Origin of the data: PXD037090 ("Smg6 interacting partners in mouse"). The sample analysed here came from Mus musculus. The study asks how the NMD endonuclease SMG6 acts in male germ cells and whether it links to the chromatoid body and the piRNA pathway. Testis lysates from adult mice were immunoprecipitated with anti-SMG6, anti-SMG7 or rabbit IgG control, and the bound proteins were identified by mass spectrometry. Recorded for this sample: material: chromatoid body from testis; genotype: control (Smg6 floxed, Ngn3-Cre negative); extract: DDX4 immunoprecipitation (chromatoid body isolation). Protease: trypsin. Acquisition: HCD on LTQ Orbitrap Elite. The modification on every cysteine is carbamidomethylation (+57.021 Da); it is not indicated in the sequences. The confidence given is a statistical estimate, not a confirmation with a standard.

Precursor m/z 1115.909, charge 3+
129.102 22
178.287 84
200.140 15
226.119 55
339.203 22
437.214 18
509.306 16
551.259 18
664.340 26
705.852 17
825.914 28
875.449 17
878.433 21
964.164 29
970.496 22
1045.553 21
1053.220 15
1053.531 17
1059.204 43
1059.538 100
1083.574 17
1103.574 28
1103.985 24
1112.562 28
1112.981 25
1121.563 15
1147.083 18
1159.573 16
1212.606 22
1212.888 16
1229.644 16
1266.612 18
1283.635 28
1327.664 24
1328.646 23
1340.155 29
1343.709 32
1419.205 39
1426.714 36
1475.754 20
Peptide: GLPQLGTLGAGNHYAEIQVVDEIFNEYAAKK (0.90)
Modified residues: none
Calculated monoisotopic mass: 3344.7041 Da
Explained intensity: 45%
Backbone bonds with an ion: 10 of 30
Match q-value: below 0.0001
From protein: RNA-splicing ligase RtcB homolog (Rtcb, Q99LF4)
Protein's organism: Mus musculus
Stretches of unproven order: G1-L2, P3-Q4, G6-T7, G9-V19, F24-K31
Fragment assignments:
970.496 → y8
1083.574 → y9
1212.606 → y10
1327.664 → y11
664.340 → y11 2+
1426.714 → y12
1283.635 → y23 2+
1340.155 → y24 2+
1419.205 → y26 2+
1475.754 → y27 2+
1059.204 → y29 3+
509.306 → b5
129.102 → y1-H2O
875.449 → y15-NH3 2+
339.203 → LPQ internal
1059.538 → y29 3+ M+1